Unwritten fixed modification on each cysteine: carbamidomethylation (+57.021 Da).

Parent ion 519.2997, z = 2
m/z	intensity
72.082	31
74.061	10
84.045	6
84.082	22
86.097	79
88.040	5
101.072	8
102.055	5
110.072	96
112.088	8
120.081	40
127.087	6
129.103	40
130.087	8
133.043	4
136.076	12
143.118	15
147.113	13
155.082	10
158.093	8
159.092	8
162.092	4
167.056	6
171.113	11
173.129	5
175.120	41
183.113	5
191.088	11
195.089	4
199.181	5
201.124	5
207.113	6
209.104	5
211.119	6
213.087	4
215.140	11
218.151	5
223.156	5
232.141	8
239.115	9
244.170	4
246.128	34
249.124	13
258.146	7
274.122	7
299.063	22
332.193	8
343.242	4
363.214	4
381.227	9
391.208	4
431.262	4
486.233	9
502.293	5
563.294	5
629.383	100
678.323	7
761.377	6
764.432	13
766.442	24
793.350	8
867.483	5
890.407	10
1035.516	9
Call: GLTHPLLMR [near certain]
PTMs: none
Formula: C46H80N14O11S
Theoretical neutral mass: 1036.5852 Da
Mass error: -0.3 ppm
Explained intensity: 47%
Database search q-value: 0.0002
Protein: Oxidoreductase (SRIMR7_21895, A0ABY3Z8M3)
Position in protein: 399-407
Species: Streptomyces rimosus
Precursor neutral mass: 1036.585 Da
Matched peaks: [(175.120, "y1"), (629.383, "y5"), (766.442, "y6"), (867.483, "y7"), (171.113, "b2"), (158.093, "y1-NH3"), (391.208, "b4-H2O"), (143.118, "a2"), (244.170, "a3"), (211.119, "int. TH-CO"), (215.140, "int. LT"), (239.115, "int. TH"), (74.061, "immonium T"), (86.097, "immonium L/I"), (110.072, "immonium H"), (112.088, "immonium R-NH3")]

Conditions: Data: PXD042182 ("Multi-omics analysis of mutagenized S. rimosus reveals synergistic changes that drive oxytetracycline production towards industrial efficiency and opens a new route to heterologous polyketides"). Derived from Streptomyces rimosus subsp. rimosus. Digested with trypsin. The instrument was Q Exactive HF. Charge deconvolution was applied to those fragments whose charge was readable.